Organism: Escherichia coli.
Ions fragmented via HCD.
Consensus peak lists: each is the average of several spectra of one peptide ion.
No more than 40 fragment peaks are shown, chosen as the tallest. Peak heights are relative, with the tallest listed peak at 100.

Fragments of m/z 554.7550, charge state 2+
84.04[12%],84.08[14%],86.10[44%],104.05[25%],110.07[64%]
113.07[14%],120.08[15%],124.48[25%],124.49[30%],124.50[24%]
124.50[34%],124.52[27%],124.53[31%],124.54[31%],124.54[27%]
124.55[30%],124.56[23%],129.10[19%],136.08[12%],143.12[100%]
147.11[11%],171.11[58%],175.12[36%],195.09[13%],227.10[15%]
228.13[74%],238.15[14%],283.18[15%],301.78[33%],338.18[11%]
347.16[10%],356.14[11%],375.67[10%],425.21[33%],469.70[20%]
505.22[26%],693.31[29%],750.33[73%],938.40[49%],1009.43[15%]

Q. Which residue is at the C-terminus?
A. R, arginine.

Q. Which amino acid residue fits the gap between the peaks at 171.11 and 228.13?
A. Delta = 57.02; match: glycine (G) (residue mass 57.02).

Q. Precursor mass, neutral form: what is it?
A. 1107.495 Da, calculated as (m/z − 1.00728) × 2.

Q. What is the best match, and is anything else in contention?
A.
1. VAGMGHMSYR	firm

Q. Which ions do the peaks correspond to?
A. y1 175.12, y2 338.18, y3 425.21, y5 693.31, y5++ 347.16, y6 750.33, y6++ 375.67, y8 938.40, y8++ 469.70, y9 1009.43, y9++ 505.22, b2 171.11, b3 228.13, a2 143.12, internal GH 195.09, internal HMS 356.14, immonium M 104.05, immonium H 110.07, immonium Y 136.08

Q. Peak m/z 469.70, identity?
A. m/z 469.70 represents y8++, namely the last 8 residues (GMGHMSYR), charge 2+.

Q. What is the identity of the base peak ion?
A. The ion a2 accounts for m/z 143.12: the first 2 residues (VA), charge 1+, minus CO.